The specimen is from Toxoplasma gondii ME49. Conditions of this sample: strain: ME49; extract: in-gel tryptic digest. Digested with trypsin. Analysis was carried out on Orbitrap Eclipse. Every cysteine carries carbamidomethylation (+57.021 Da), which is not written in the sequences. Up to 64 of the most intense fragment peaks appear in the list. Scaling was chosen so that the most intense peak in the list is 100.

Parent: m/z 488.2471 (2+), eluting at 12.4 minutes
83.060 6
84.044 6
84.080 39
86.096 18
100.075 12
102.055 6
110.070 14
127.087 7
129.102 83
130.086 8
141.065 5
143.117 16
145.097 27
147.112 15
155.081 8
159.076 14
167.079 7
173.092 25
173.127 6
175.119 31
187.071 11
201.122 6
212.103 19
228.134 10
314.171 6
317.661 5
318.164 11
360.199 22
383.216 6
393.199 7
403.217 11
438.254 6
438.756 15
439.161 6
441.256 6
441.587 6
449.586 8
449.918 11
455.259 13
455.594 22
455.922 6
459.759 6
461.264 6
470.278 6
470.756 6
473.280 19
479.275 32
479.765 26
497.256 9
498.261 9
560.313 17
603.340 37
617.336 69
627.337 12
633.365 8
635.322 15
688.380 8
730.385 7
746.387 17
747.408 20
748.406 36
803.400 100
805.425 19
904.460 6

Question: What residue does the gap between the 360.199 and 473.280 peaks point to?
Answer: Gap: 113.081 | Match: leucine or isoleucine (L/I) | Residue mass: 113.084

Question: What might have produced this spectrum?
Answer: ATGEGSIANR, 0.99

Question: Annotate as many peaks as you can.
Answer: {"84.044": "imm(E-H2O)", "86.096": "imm(L/I)", "102.055": "imm(E)", "145.097": "a2", "155.081": "b2-H2O", "173.092": "b2", "175.119": "y1", "212.103": "b3-H2O", "360.199": "y3", "393.199": "y8-H2O(2+)", "473.280": "y4", "560.313": "y5", "617.336": "y6", "803.400": "y8"}

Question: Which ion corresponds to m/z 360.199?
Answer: The signal at m/z 360.199 is annotated y3: the last 3 residues (ANR), charge 1+.